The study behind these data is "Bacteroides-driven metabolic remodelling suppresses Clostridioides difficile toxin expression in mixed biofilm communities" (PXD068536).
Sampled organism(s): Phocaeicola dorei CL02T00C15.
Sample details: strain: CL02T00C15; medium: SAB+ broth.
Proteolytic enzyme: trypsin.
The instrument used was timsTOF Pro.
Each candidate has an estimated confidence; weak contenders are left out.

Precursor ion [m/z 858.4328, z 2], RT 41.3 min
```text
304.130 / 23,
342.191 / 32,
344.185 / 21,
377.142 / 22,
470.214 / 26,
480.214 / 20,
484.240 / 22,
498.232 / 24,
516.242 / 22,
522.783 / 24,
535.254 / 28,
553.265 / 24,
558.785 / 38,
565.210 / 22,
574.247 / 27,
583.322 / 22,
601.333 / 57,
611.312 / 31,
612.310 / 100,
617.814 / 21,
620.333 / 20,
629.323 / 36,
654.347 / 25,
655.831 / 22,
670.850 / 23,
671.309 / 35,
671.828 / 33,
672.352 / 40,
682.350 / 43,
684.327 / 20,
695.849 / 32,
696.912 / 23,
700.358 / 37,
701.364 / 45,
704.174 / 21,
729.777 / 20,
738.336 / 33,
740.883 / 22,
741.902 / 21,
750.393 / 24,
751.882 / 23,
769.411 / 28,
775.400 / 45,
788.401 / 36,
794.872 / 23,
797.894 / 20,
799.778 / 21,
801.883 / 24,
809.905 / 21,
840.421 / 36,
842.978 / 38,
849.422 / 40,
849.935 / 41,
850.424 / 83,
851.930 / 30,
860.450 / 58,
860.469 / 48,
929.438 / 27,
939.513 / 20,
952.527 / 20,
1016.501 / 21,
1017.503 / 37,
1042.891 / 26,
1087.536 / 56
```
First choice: VNQSSIASAATFYSAAK, highly likely, 90%
Molecular formula: C75H118N20O26
Calculated monoisotopic mass: 1714.8526 Da
Precursor error: -0.9 ppm
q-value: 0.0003
Measured neutral mass: 1714.851 Da
Stretches of unproven order: V1-N2, Q3-S5, S8-K17
Identified fragments: y10 1016.50, y11 1087.54, y15++ 751.88, b5 516.24, b6 629.32, b7 700.36, b5-H2O 498.23, b6-H2O 611.31, b7-H2O 682.35, b9-H2O 840.42, precursor-H2O++ 849.42